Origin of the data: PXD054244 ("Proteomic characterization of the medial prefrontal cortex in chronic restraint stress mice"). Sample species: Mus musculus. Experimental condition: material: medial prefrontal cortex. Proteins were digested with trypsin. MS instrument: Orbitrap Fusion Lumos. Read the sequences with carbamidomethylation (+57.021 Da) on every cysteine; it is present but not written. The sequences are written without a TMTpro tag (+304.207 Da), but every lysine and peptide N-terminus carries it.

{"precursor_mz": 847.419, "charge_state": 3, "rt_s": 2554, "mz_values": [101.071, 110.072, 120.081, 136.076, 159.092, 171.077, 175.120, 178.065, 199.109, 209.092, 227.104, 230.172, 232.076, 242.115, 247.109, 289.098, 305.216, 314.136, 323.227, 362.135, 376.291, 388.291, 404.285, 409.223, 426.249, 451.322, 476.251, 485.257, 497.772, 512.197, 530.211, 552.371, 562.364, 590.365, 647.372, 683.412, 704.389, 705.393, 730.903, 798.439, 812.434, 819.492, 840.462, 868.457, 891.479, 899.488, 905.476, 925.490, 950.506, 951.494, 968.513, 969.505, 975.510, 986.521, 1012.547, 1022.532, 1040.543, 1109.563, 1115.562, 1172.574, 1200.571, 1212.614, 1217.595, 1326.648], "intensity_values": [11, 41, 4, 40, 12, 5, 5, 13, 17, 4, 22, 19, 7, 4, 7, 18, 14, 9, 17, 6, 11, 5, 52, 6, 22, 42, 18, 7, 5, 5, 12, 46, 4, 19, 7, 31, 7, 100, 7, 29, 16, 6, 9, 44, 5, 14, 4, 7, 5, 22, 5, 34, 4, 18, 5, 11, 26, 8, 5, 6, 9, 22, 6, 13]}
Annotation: y1 at 451.322, y2 at 552.371, y3 at 683.412, y4 at 798.439, y5 at 899.488, y6 at 986.521, y7 at 1115.562, y8 at 1212.614, b1 at 404.285, b2 at 590.365, b3 at 705.393, b4 at 868.457, b5 at 969.505, b6 at 1040.543, b7 at 1200.571, y6-H2O at 968.513, b5-H2O at 951.494, b6-H2O at 1022.532, a1 at 376.291, a4 at 840.462, a6 at 1012.547, a7 at 1172.574, PE-CO internal at 199.109, PE-H2O internal at 209.092, PE internal at 227.104, AC internal at 232.076, CQ internal at 289.098, PES internal at 314.136, PESTD internal at 530.211, immonium Q at 101.071, immonium Y at 136.076, immonium W at 159.092, intact tag at 305.216
Top candidate: VWDYTACQPESTDMTK
Confidence: 0.99
Also possible: n/a
PTMs: only the fixed ones; Molecular formula: C98[13C]14H172N22[15N]4O36S2; Monoisotopic mass: 2539.2220 Da; Explained intensity: 72%; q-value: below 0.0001; Protein: Netrin-G1 (Ntng1, Q8R4G0)